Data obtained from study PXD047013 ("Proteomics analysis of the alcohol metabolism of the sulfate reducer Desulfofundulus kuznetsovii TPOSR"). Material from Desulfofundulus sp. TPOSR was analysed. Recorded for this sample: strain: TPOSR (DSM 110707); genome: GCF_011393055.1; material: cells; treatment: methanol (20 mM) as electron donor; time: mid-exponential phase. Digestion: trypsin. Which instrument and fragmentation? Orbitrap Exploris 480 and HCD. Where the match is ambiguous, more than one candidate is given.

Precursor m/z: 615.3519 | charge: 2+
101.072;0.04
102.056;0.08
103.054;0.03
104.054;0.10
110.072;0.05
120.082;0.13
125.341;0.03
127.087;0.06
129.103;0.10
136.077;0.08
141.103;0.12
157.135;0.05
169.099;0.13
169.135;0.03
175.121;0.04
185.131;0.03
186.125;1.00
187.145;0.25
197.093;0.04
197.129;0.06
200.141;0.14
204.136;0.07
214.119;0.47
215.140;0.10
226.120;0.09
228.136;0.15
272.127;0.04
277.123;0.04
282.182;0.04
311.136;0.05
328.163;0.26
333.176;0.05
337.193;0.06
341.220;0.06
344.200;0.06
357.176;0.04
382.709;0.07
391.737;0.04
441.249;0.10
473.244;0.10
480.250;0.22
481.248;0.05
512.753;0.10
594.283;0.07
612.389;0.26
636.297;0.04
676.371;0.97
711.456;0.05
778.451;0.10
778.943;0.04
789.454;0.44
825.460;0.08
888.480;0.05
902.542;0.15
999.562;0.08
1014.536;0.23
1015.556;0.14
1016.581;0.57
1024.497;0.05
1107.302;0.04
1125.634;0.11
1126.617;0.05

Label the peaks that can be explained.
{"Imm-E": 102.056, "Imm-F": 120.082, "y1-H2O": 129.103, "int. PV-CO": 169.135, "a2": 186.125, "b2-NH3": 197.093, "int. PV": 197.129, "int. NI-CO": 200.141, "y2": 204.136, "b2": 214.119, "int. NI": 228.136, "b3-NH3": 311.136, "b3": 328.163, "y3": 333.176, "int. NIL": 341.220, "int. PVF": 344.200, "b4": 441.249, "int. PVFE": 473.244, "y4": 480.250, "y6": 676.371, "y7": 789.454, "y8": 902.542, "y9-NH3": 999.562, "y9": 1016.581}

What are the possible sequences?
NVNILPVFEGK
Est. probability: 0.99

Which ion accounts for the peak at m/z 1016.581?
m/z 1016.581 is labelled y9, which refers to the last 9 residues (NILPVFEGK), charge 1+.

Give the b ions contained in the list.
b2, b3 and b4.

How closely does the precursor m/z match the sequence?
We calculate m/z 615.3481, so the error is +6.2 ppm.

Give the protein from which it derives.
CBS domain-containing protein (GFC01_05450, A0A6N7IP02, Desulfofundulus thermobenzoicus), residues 137 to 147; the same sequence is also encoded elsewhere (other genes: 1).